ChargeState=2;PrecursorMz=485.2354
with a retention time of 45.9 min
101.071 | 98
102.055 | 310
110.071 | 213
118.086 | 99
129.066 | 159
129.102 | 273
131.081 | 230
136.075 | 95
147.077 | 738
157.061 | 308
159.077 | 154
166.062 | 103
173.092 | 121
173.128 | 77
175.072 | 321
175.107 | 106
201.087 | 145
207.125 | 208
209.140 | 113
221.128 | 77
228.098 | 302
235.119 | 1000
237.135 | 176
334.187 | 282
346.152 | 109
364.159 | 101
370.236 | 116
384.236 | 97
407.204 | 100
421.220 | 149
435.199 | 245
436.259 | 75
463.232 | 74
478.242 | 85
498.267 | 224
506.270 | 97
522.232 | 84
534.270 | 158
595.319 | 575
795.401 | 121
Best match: SSAEPHVSGV [0.99]
Elemental formula: C40H64N12O16; Theoretical neutral mass: 968.4563 Da; Precursor mass error: -0.1 ppm; Matched intensity: 54%; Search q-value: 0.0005; Taxon: Homo sapiens; Order not shown by the fragments: A3-E4, H6-S8
Assigned peaks: a2 at 147.077 | y6 at 595.319 | b2 at 175.072 | E immonium at 102.055 | b2-H2O at 157.061 | b3-H2O at 228.098 | internal-PHV at 334.187 | internal-AEPH at 435.199 | y5 at 498.267 | H immonium at 110.071 | internal-PHVS at 421.220 | y8 at 795.401 | internal-EPH-H2O at 346.152 | y2 at 175.107 | internal-EPH at 364.159 | y1 at 118.086 | internal-PHVSG at 478.242 | internal-EPHV at 463.232

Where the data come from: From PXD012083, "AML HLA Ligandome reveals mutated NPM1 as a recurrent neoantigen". The sample derives from Homo sapiens. Data were acquired on peptides that had not been treated with a protease. Acquired with HCD fragmentation.